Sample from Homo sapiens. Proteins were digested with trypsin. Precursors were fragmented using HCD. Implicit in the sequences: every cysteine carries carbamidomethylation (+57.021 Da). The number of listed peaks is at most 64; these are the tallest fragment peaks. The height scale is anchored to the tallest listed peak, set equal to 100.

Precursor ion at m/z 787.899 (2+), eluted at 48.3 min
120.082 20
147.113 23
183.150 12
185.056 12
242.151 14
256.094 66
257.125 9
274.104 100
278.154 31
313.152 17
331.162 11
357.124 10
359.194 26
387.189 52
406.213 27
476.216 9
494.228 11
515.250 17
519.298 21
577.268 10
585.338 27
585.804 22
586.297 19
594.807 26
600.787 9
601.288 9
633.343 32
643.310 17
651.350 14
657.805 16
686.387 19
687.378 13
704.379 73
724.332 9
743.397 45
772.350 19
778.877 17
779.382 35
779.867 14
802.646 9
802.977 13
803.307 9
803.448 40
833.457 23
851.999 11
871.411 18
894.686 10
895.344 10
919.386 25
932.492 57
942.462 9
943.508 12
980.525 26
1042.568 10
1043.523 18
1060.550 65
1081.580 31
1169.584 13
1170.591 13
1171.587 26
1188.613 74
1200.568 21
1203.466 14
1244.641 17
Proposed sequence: DSAIQQQ[Deamidated]VANLQMK
Probability: 99%
Molecular formula: C65H111N19O24S | Calculated monoisotopic mass: 1573.7770 Da | Protein: Cytoplasmic dynein 1 heavy chain 1 (DYNC1H1, Q14204) | Position in protein: 1229-1242 | Taxon: Homo sapiens | Order not shown by the fragments: D1-A3
Peak annotations:
| m/z | ion |
|---|---|
| 147.113 | y1 |
| 278.154 | y2 |
| 406.213 | y3 |
| 519.298 | y4 |
| 633.343 | y5 |
| 704.379 | y6 |
| 803.448 | y7 |
| 932.492 | y8 |
| 1060.550 | y9 |
| 1188.613 | y10 |
| 594.807 | y10^2+ |
| 651.350 | y11^2+ |
| 274.104 | b3 |
| 387.189 | b4 |
| 515.250 | b5 |
| 643.310 | b6 |
| 772.350 | b7 |
| 942.462 | b9 |
| 1169.584 | b11 |
| 1043.523 | y9-17 |
| 1171.587 | y10-17 |
| 586.297 | y10-17^2+ |
| 185.056 | b2-18 |
| 256.094 | b3-18 |
| 359.194 | a4 |
| 779.382 | precursor-17^2+ |
| 242.151 | internal IQ |
| 257.125 | internal QQ |
| 1170.591 | b11 iso1 |